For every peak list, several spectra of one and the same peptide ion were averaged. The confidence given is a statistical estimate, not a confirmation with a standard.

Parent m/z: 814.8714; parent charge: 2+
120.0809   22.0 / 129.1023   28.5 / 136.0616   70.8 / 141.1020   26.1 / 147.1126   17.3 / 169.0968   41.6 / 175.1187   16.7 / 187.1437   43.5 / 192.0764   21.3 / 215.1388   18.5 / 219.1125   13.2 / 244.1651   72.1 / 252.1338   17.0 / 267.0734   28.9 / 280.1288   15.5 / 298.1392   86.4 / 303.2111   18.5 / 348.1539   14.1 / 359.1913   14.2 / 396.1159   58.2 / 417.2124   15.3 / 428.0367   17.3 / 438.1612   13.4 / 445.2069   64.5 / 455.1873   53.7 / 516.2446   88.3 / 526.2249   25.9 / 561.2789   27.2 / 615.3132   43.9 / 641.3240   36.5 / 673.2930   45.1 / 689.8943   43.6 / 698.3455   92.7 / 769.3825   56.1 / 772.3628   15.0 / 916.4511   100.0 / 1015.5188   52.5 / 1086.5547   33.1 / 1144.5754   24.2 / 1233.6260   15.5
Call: S[+79.9663]VEFAVFAGPANDPK (prob. 99%)
Calculated monoisotopic mass: 1627.7283 Da; Share of listed intensity explained: 65%; Backbone bonds with an ion: 11 of 14; Protein match: Aspartate--tRNA ligase (aspS, P21889); Protein's organism: Escherichia coli
Identified fragments: 147.1126: y1; 244.1651: y2; 359.1913: y3; 641.3240: y6; 698.3455: y7; 769.3825: y8; 916.4511: y9; 1015.5188: y10; 1086.5547: y11; 1233.6260: y12; 267.0734: b2; 396.1159: b3; 129.1023: y1-H2O; 169.0968: b2-H3PO4; 298.1392: b3-H3PO4; 445.2069: b4-H3PO4; 516.2446: b5-H3PO4; 615.3132: b6-H3PO4; 219.1125: FA internal; 348.1539: EFA internal; 120.0809: imm F

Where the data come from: Organism: Escherichia coli. Fragmentation mode: HCD.